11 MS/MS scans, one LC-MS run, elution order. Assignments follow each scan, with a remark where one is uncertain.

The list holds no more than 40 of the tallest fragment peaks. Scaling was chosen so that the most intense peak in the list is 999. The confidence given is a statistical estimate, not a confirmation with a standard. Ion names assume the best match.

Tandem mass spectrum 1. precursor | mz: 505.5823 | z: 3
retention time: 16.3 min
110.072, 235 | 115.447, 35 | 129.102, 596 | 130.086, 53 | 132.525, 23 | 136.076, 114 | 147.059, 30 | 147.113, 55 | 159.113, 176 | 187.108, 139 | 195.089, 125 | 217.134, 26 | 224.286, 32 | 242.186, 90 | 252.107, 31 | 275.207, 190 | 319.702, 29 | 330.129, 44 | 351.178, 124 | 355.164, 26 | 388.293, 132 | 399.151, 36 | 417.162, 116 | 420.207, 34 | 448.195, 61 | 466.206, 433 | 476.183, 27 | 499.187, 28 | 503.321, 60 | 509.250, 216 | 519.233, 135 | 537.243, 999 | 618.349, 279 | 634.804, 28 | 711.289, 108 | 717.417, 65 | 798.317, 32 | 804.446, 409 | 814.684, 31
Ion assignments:
y1 +K: 147.113
y3 2+ +VA: 159.113
y1-H2O: 129.102
y1-NH3: 130.086
Call: KDGMRAFEDM(+15.99)VAK with an M+1 precursor (doubtful, 20%); else KDGM(+15.99)RAFEDMVAK with an M+1 precursor (doubtful, 10%)
Positional isomers that this scan does not fully resolve.

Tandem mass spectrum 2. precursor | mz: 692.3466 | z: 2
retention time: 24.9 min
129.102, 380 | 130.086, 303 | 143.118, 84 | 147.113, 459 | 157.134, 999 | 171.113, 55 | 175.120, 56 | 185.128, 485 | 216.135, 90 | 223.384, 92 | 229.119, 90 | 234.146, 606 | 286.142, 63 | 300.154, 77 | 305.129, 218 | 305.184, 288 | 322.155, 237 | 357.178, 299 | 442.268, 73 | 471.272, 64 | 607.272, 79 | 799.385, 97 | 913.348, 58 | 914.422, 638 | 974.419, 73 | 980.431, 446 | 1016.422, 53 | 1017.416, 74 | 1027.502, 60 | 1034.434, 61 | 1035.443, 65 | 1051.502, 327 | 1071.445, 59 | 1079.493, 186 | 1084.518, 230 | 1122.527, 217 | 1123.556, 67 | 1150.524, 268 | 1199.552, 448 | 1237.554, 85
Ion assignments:
y1 +K: 147.113
y2 +S: 234.146
y3 +A: 305.184
y9: 914.422
y10 +I: 1027.502
y11 +G: 1084.518
y12 +D: 1199.552
b2 +AL: 185.128
b3 +D: 300.154
b4 +G: 357.178
b6 +ID(+21.98): 607.272
b10: 980.431
b11 +V: 1079.493
b12 +A: 1150.524
b13 +S: 1237.554
y1-H2O: 129.102
y1-NH3: 130.086
y2-H2O: 216.135
a2: 157.134
a11: 1051.502
int. GI-CO: 143.118
int. GI: 171.113
int. LD: 229.119
int. LDG: 286.142
Call: ALDGIDATSNVASK plus a sodium ion in place of a proton (+21.982 Da), site not determined (fairly confident, 90%)
Species: Sordaria macrospora

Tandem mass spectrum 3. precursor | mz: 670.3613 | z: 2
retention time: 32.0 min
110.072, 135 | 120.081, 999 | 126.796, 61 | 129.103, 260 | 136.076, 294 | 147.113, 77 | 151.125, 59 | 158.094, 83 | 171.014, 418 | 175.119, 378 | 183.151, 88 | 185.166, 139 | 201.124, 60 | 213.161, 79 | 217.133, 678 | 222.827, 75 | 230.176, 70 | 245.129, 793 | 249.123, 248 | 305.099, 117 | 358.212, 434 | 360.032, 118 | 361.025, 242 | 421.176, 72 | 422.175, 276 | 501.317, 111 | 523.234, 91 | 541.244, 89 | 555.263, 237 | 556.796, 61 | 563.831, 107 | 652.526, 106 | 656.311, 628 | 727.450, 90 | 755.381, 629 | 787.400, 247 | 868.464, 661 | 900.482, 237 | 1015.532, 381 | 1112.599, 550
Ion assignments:
y1 +R: 175.119
y4 +H(+57.02)DA: 555.263
y5 +T: 656.311
y6 +V: 755.381
y7 +L: 868.464
y8 +F: 1015.532
y9 2+ +P: 556.796
y1-NH3: 158.094
int. LV-CO: 185.166
int. VT: 201.124
int. LV: 213.161
int. PF-CO: 217.133
int. PF: 245.129
int. IPF: 358.212
imm H: 110.072
imm F: 120.081
Call: GGIPFLVTH(+57.02)DAR (tentative, 50%); else GGIPFLVTHD(+57.02)AR (doubtful, 25%)
Positional isomers that this scan does not fully resolve.

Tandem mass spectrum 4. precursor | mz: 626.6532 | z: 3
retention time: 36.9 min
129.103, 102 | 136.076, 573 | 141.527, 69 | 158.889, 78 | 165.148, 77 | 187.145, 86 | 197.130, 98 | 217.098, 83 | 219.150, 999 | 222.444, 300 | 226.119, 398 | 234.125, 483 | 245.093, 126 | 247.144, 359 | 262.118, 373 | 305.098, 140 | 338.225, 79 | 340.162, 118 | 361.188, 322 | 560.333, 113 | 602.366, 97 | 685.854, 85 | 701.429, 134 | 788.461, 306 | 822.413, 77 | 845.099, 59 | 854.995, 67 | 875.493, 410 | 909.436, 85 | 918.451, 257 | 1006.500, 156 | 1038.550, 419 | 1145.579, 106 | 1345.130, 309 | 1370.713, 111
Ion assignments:
y5: 560.333
y8 +DQD: 918.451
y10 +NI: 1145.579
y12 +PQ: 1370.713
y12 2+: 685.854
b2 +VF: 247.144
b3 +N: 361.188
y1-H2O: 129.103
a2: 219.150
int. PQN: 340.162
Call: VFNFPQNIDQDKVS(+27.99)AK (tentative, 40%)

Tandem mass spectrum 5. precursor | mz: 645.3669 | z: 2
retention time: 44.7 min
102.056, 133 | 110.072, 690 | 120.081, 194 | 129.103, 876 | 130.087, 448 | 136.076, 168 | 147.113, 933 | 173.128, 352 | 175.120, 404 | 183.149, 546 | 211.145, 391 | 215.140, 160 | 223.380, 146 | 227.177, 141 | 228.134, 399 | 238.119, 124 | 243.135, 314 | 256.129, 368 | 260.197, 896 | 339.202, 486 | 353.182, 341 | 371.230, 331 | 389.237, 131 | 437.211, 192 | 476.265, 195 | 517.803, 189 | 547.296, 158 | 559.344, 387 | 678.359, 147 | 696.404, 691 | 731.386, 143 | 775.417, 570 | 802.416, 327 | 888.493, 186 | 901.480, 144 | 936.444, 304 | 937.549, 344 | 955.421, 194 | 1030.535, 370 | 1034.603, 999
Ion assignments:
y1 +K: 147.113
y2 +L: 260.197
y3 +E: 389.237
y5 +AV: 559.344
y6 +H: 696.404
y8 +LQ: 937.549
y9 +P: 1034.603
y9 2+: 517.803
b2 +(+27.99)-NL: 256.129
b3 +P: 353.182
b6 +LQH: 731.386
b7 +A: 802.416
b8 +V: 901.480
b9 +E: 1030.535
y1-H2O: 129.103
y1-NH3: 130.087
y3-H2O: 371.230
b2-H2O: 238.119
a2: 228.134
int. LP-CO: 183.149
int. LP: 211.145
int. EL-CO: 215.140
int. EL: 243.135
int. PLQ: 339.202
int. HAVE: 437.211
int. PLQH: 476.265
int. PLQHA: 547.296
imm E: 102.056
imm H: 110.072
Call: (+27.99)-NLPLQHAVELK (fairly confident, 85%)
Species: Sordaria macrospora
Residues the ladder does not order: N1-L2, L4-Q5

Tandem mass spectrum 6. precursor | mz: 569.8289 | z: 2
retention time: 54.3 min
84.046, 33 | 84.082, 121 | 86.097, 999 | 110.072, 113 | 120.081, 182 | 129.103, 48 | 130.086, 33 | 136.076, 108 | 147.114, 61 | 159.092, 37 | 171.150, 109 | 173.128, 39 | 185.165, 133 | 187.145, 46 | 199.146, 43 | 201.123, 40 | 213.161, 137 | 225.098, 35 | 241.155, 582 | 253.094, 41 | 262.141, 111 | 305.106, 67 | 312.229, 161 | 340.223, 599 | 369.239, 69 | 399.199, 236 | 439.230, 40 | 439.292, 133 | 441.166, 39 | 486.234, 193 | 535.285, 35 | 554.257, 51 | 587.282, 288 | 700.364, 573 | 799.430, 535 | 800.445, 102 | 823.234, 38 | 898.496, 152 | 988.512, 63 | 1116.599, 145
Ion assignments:
y1 +K: 147.114
y2 +D: 262.141
y3 +H: 399.199
y4 +S: 486.234
y5 +T: 587.282
y6 +L: 700.364
y7 +V: 799.430
y8 +V: 898.496
b2 +(+27.99)-VL: 241.155
b3 +V: 340.223
b4 +V: 439.292
y1-H2O: 129.103
y1-NH3: 130.086
a2: 213.161
a3: 312.229
int. VV-CO: 171.150
int. VV: 199.146
int. SH: 225.098
int. HD: 253.094
int. LTSH: 439.230
imm K-NH3: 84.082
imm L/I: 86.097
imm H: 110.072
Call: (+27.99)-VLVVLTSHDK (fairly confident, 90%)
Species: Sordaria macrospora
Residues the ladder does not order: V1-L2

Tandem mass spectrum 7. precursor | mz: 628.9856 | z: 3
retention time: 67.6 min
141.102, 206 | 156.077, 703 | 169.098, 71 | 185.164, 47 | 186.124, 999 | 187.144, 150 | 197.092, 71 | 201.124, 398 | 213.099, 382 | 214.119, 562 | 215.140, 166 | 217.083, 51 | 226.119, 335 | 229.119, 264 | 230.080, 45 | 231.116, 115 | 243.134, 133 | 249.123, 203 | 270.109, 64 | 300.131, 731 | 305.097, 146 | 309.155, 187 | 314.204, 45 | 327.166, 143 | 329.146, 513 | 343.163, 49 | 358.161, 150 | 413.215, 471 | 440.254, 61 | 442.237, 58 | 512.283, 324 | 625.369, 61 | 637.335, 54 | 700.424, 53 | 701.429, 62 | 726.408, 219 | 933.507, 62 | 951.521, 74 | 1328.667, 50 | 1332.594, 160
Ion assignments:
y1 +H: 156.077
y2 +G: 213.099
y3 +S: 300.131
y4 +I: 413.215
y5 +V: 512.283
y6 +L: 625.369
y7 +T: 726.408
y9 +PQ: 951.521
b2 +NV: 214.119
b3 +D: 329.146
y9-H2O: 933.507
b2-NH3: 197.092
a2: 186.124
int. TL-CO: 187.144
int. IS: 201.124
int. TL: 215.140
int. TD: 217.083
int. PQ: 226.119
int. DI: 229.119
int. IE: 243.134
int. FT: 249.123
int. PQT-H2O: 309.155
int. PQT: 327.166
int. DIE: 358.161
int. PQTL: 440.254
Call: NVDIEFTDPQTLVISGH (confident, 99%)
Species: Sordaria macrospora
Residues the ladder does not order: N1-V2, I4-D8, P9-Q10

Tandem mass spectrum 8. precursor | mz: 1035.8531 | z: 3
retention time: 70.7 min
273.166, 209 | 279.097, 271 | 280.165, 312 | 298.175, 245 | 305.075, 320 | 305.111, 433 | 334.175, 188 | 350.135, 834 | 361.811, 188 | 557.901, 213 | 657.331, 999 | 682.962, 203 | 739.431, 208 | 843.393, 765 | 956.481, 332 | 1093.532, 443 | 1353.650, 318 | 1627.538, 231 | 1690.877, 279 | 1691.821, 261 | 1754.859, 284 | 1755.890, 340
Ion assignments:
y6: 657.331
y8 +GE: 843.393
y9 +L: 956.481
y10 +H: 1093.532
y12 +M(+15.99)I: 1353.650
y17: 1754.859
b3 +VSF: 334.175
int. DY: 279.097
int. PLS-H2O: 280.165
int. PLS: 298.175
int. SFD: 350.135
Call: VSFDYPLSITNIGTATAM(+15.99)IHLGEPSSPNR with an M+1 precursor (fairly confident, 85%); else VSFDYPLSITN(+0.98)IGTATAM(+15.99)IHLGEPSSPNR (doubtful, 5%)
A deamidated peptide is hard to tell from a heavier isotope of the unmodified one.
Species: Sordaria macrospora
Residues the ladder does not order: V1-F3, D4-I12, G13-A17, M18-I19, G22-E23, P24-R29

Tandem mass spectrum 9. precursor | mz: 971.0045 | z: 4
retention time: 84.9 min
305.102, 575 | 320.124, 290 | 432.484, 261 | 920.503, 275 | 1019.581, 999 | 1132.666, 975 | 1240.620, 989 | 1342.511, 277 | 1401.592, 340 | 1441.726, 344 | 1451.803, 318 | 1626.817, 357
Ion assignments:
y9: 1240.620
y12 +WTV: 1626.817
b9: 920.503
b10 +V: 1019.581
b11 +I: 1132.666
b14 +FDG: 1451.803
int. FDG: 320.124
Call: LVSVHVSPTVIFDGVVAGDVSSSWTVEQWLDFFKK with an M+2 precursor (tentative, 45%); else LVSVHVSPTVIFDGVVAGDVSSSWTVEQ(+0.98)WLDFFKK with an M+1 precursor (doubtful, 15%)
A deamidated peptide is hard to tell from a heavier isotope of the unmodified one.

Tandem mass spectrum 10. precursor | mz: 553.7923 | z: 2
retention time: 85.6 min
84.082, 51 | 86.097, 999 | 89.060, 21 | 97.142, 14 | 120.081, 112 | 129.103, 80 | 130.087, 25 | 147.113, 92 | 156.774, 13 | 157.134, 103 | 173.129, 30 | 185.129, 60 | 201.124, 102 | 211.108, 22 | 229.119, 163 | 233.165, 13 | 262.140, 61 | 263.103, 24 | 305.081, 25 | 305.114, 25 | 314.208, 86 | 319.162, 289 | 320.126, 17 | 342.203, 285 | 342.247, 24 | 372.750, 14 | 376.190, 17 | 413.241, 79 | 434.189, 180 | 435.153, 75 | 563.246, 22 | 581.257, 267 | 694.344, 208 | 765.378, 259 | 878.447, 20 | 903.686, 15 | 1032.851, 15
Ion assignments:
y1 +K: 147.113
y2 +D: 262.140
y3 +G: 319.162
y4 +D: 434.189
y5 +F: 581.257
y6 +I: 694.344
y7 +A: 765.378
b2 +(+27.99)-SL: 229.119
b3 +L: 342.203
b4 +A: 413.241
y1-H2O: 129.103
y1-NH3: 130.087
y5-H2O: 563.246
b2-H2O: 211.108
a2: 201.124
a3: 314.208
int. LA-CO: 157.134
int. LA: 185.129
int. FD: 263.103
int. FDG: 320.126
int. IFD: 376.190
int. FDGD: 435.153
imm K-NH3: 84.082
imm L/I: 86.097
imm F: 120.081
Call: (+27.99)-SLLAIFDGDK (fairly confident, 85%); else S(+27.99)LLAIFDGDK (doubtful, 5%)
Positional isomers that this scan does not fully resolve.
Species: Sordaria macrospora
Residues the ladder does not order: S1-L2

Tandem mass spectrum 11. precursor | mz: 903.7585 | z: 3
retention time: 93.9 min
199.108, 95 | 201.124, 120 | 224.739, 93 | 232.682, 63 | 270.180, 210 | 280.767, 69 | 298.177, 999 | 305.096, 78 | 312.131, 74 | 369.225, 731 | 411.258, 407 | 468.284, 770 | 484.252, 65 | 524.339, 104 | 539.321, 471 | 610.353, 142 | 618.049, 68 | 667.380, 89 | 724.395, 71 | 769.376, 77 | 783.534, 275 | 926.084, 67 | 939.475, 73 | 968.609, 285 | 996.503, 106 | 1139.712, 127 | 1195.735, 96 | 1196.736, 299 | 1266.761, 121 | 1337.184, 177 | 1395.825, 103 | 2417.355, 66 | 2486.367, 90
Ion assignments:
y3 +PPR: 369.225
y4 +D: 484.252
y7 +LGD: 769.376
y9 +GI: 939.475
y10 +G: 996.503
a2: 201.124
Call: DLSPEDGETFDVFLFGGILGDDPPR with an M+1 precursor (tentative, 60%)

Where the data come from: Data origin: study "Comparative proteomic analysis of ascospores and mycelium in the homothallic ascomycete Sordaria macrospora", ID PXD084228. The sample was obtained from Sordaria macrospora. The study compares the proteomes of wild-type Sordaria macrospora sexual spores (ascospores) and vegetative mycelium to understand spore stress resistance. Three biological replicates per stage were analysed by label-free quantitative LC-MS after gel fractionation of each sample. Recorded for this sample: genotype: wild type; medium: SWG medium. Proteolysis was carried out with trypsin. Fragmentation by HCD; spectra measured on Q Exactive HF.